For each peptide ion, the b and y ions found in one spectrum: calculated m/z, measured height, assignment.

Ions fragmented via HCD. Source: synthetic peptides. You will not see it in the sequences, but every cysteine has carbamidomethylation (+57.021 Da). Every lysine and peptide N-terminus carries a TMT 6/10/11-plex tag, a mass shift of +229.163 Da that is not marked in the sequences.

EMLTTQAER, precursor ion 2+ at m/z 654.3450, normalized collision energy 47
[
175.1190	999 (y1)
304.1616	50 (y2)
359.2128	739 (b1)
375.1987	110 (y3)
490.2533	809 (b2)
503.2572	80 (y4)
603.3373	500 (b3)
704.3850	270 (b4)
805.4327	100 (b5)
818.4366	70 (y7)
933.4913	80 (b6)
949.4772	90 (y8)
]

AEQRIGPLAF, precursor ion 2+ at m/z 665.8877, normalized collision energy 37
[
166.0863	454 (y1)
237.1234	204 (y2)
301.2073	568 (b1)
430.2499	772 (b2)
442.7612	204 (b6++)
447.2602	159 (y4)
491.2876	227 (b7++)
504.2816	91 (y5)
547.8296	636 (b8++)
558.3085	295 (b3)
583.3481	431 (b9++)
773.4669	136 (y7)
884.5151	340 (b6)
901.5254	999 (y8)
1030.5680	431 (y9)
]

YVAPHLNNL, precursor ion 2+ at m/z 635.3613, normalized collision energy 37
[
246.1448	40 (y2)
360.1878	20 (y3)
393.2336	120 (b1)
399.2290	649 (b5++)
455.7710	90 (b6++)
492.3019	210 (b2)
512.7925	140 (b7++)
563.3391	999 (b3)
610.3307	10 (y5)
660.3918	210 (b4)
707.3835	20 (y6)
797.4507	130 (b5)
910.5348	10 (b6)
]

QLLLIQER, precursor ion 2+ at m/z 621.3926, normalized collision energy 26
[
175.1190	999 (y1)
304.1616	70 (y2)
358.2288	609 (b1)
432.2201	100 (y3)
471.3128	400 (b2)
545.3042	140 (y4)
584.3969	460 (b3)
658.3882	270 (y5)
697.4810	769 (b4)
771.4723	400 (y6)
810.5651	689 (b5)
884.5564	609 (y7)
938.6236	320 (b6)
1067.6663	669 (b7)
]

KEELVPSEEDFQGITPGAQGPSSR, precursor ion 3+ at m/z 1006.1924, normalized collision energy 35
[
175.1190	70 (y1)
262.1510	20 (y2)
294.2177	10 (b1++)
349.1830	10 (y3)
358.7390	70 (b2++)
423.2603	669 (b3++)
428.7172	130 (y9++)
446.2358	80 (y4)
479.2411	20 (y10++)
479.8023	669 (b4++)
503.2572	210 (y5)
529.3365	659 (b5++)
577.8629	50 (b6++)
587.4281	100 (b1)
621.3789	80 (b7++)
631.3158	90 (y6)
685.9002	100 (b8++)
702.3529	80 (y7)
716.4707	90 (b2)
750.4215	80 (b9++)
759.3744	150 (y8)
807.9350	619 (b10++)
845.5133	370 (b3)
856.4272	999 (y9)
881.4692	100 (b11++)
945.4985	100 (b12++)
957.4749	450 (y10)
958.5974	579 (b4)
974.0092	120 (b13++)
1057.6658	809 (b5)
1070.5588	140 (y11)
1127.5803	609 (y12)
1129.6014	30 (b16++)
1241.7506	30 (b7)
1255.6389	180 (y13)
1257.6600	10 (b19++)
1370.7932	30 (b8)
1402.7074	160 (y14)
1499.8357	30 (b9)
1517.7343	70 (y15)
1614.8627	110 (b10)
1646.7769	50 (y16)
1761.9312	30 (b11)
1775.8195	20 (y17)
1862.8516	20 (y18)
1947.0111	10 (b13)
1959.9043	100 (y19)
]

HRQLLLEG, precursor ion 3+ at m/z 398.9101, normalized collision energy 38
[
205.0819	20 (y2)
262.1688	190 (b2++)
326.1980	559 (b3++)
367.2291	50 (b1)
382.7401	999 (b4++)
439.2821	869 (b5++)
495.8241	130 (b6++)
523.3303	30 (b2)
560.3455	30 (b7++)
651.3888	40 (b3)
764.4729	120 (b4)
877.5569	110 (b5)
]

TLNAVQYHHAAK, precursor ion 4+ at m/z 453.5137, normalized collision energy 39
[
328.2081	490 (y4++)
331.2179	639 (b1)
376.2757	350 (y1)
396.7375	250 (y5++)
444.3019	579 (b2)
447.3128	639 (y2)
478.2692	60 (y6++)
518.3500	879 (y3)
542.2985	60 (y7++)
558.3448	999 (b3)
591.8327	50 (y8++)
627.3513	20 (y9++)
629.3820	480 (b4)
655.4089	430 (y4)
728.4504	30 (b5)
792.4678	50 (y5)
]